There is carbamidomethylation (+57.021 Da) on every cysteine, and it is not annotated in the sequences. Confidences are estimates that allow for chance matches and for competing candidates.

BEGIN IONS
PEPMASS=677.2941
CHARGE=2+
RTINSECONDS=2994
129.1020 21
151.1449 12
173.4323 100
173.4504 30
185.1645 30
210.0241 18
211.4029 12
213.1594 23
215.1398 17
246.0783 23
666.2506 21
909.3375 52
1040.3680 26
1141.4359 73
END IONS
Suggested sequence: IVTMNEDCSER - 90%
Modifications: only the fixed ones
Elemental formula: C52H88N16O22S2
Precursor error: +2.7 ppm
Share of listed intensity explained: 49%
Backbone bonds with an ion: 4 of 10
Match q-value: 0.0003
Order not shown by the fragments: I1-V2, N5-E6, D7-R11
Fragment annotation:
y9 1141.4359
y7 909.3375
a2 185.1645
y8 1040.3680
b2 213.1594
y5 666.2506

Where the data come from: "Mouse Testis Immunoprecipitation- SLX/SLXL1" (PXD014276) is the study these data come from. Biological source: Mus musculus. Sample conditions: material: testis lysate; treatment: SLX/SLXL1 antibody immunoprecipitation. The proteins had been digested by trypsin. The method of fragmentation was HCD.